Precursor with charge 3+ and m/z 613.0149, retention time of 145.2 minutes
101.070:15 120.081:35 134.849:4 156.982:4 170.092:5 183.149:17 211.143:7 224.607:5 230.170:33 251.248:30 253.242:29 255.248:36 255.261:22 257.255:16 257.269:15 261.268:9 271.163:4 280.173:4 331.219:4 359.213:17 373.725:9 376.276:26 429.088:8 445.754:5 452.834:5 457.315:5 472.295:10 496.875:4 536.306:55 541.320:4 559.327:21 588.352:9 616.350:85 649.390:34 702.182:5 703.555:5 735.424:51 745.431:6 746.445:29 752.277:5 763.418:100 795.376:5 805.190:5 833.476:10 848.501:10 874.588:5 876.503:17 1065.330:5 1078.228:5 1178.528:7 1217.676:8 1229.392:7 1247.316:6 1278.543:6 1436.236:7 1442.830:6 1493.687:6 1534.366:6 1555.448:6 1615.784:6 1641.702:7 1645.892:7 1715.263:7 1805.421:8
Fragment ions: 101.070 [Imm-Q], 120.081 [Imm-F], 183.149 [PL-CO internal], 211.143 [PL internal], 230.170 [whole tag], 331.219 [a1], 359.213 [b1], 373.725 [y4(2+)], 376.276 [y1], 472.295 [b2], 536.306 [y2], 541.320 [b3-H2O], 559.327 [b3], 588.352 [a4], 616.350 [b4], 649.390 [y3], 735.424 [a5], 746.445 [y4], 763.418 [b5], 833.476 [y5], 876.503 [b6]
Ranked matches: {"(+229.16)-ELSGFLQSPLC(+57.02)K(+229.16)": "99%"}
Formula: C77[13C]8H139N17[15N]2O23S; Share of listed intensity explained: 62%; Bonds covered: 11 of 11; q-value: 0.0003; Precursor neutral mass: 1836.023 Da; Stretches of unproven order: none

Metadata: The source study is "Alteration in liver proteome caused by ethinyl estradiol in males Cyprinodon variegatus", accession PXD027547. The sample derives from Cyprinodon variegatus. Sample details: run type: fraction series; material: liver; sex: male; TMT mix: 5 ethinyl estradiol 100 ng/L pools and 5 solvent control (DMSO) pools; time: 7 days exposure. Cleaved with trypsin. The instrument in this experiment was LTQ Orbitrap Elite.